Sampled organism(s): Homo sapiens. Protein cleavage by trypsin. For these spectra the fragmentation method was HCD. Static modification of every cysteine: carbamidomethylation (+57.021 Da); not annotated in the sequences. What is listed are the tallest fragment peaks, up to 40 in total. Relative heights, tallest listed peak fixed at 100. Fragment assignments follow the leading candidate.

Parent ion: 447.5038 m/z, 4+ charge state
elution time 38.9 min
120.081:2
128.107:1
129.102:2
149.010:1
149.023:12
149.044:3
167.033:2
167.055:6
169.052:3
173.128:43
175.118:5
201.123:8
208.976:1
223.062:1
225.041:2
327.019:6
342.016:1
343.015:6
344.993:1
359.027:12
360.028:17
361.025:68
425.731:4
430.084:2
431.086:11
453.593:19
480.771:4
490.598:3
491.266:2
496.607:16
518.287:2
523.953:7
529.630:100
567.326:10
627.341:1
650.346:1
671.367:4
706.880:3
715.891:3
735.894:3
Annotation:
mz,ion
173.128,a2
175.118,y1
201.123,b2
453.593,y10+++
480.771,y7++
496.607,y11+++
529.630,y12+++
567.326,y13+++
671.367,y10-NH3++
735.894,y11-NH3++
Candidate sequences:
1. SLVELREMLKRQER [high]
Modifications: none
Chemical formula: C75H135N25O23S
Calculated monoisotopic mass: 1785.9883 Da
Mass error: -1.3 ppm
Share of listed intensity explained: 53%
Bond coverage: 6 of 13
From protein: DNA-directed RNA polymerase II subunit GRINL1A (POLR2M, P0CAP2)
Species: Homo sapiens
Measured neutral mass: 1785.986 Da
Stretches of unproven order: L5-E7, M8-E13